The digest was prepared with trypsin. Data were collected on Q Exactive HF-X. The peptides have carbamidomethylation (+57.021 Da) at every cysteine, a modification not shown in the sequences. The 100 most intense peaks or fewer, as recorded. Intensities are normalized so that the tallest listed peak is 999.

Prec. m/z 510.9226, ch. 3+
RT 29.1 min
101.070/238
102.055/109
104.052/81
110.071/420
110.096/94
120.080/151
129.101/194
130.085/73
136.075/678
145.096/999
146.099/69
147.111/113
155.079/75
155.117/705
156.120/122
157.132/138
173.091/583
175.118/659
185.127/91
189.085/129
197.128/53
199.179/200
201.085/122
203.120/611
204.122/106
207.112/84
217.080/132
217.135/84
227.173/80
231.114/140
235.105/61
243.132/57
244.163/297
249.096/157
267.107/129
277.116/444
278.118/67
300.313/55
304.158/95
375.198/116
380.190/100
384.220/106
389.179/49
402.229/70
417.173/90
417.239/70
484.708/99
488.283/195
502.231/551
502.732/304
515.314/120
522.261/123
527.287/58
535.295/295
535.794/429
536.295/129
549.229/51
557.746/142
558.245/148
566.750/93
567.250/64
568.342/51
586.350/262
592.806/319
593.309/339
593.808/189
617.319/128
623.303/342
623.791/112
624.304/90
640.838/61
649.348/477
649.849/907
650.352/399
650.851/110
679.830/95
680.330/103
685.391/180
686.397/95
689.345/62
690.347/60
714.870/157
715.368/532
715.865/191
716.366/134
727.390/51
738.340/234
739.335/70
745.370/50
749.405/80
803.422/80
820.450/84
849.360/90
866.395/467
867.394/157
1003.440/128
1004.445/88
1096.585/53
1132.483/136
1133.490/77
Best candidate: TAIIEHQDTFAER (prob. 0.99)
Modifications: none | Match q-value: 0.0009 | Stretches of unproven order: none
Peak identities: 175.118 (y1 +R), 304.158 (y2 +E), 375.198 (y3 +A), 522.261 (y4 +F), 623.303 (y5 +T), 738.340 (y6 +D), 866.395 (y7 +Q), 1003.440 (y8 +H), 502.231 (y8^2), 1132.483 (y9 +E), 566.750 (y9^2), 679.830 (y11^2 +II), 715.368 (y12^2 +A), 173.091 (b2 +TA), 849.360 (y7-NH3), 557.746 (y9-H2O^2), 558.245 (y9-NH3^2), 155.079 (b2-H2O), 145.096 (a2), 380.190 (int(IEH)), 101.070 (Imm-Q), 102.055 (Imm-E), 110.071 (Imm-H), 120.080 (Imm-F), 146.099 (a2+i), 502.732 (y8^2+i), 567.250 (y9^2+i), 624.304 (y5+i), 680.330 (y11^2+i), 715.865 (y12^2+i), 716.366 (y12^2+2i), 867.394 (y7+i), 1004.445 (y8+i), 1133.490 (y9+i)